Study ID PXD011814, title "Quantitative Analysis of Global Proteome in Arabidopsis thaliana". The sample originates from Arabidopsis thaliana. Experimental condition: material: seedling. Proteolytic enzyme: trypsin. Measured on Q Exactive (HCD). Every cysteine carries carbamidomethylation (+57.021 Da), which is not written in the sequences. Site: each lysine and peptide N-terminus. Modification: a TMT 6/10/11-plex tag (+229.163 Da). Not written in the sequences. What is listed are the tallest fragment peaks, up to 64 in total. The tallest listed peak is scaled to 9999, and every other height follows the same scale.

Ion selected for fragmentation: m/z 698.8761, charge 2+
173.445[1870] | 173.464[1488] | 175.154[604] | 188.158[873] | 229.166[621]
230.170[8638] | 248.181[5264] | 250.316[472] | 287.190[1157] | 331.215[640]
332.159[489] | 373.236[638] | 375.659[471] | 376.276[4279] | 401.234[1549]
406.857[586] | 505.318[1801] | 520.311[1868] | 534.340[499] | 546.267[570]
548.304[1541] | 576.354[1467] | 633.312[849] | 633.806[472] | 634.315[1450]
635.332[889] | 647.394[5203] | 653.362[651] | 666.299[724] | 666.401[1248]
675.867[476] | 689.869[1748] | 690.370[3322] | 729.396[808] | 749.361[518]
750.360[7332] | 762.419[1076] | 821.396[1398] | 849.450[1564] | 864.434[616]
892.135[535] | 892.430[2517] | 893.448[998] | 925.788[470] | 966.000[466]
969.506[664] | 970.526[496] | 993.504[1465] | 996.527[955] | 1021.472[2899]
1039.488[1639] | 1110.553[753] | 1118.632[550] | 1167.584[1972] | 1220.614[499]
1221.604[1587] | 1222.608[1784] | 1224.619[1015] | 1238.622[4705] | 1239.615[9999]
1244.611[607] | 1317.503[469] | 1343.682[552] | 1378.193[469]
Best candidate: GNFSDAAEK
Probability: 99%
Elemental formula: C55[13C]8H99N13[15N]2O20
Share of listed intensity explained: 50%
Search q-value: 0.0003
Order not shown by the fragments: none
Annotation: {"y1": 376.276, "y2": 505.318, "y3": 576.354, "y4": 647.394, "y5": 762.419, "y6": 849.450, "y7": 996.527, "y8": 1110.553, "b1": 287.190, "b2": 401.234, "b3": 548.304, "b4": 635.332, "b5": 750.360, "b6": 821.396, "b7": 892.430, "b8": 1021.472, "a2": 373.236, "a3": 520.311, "a7": 864.434, "precursor-H2O(2+)": 689.869, "precursor-NH3(2+)": 690.370, "whole tag": 230.170}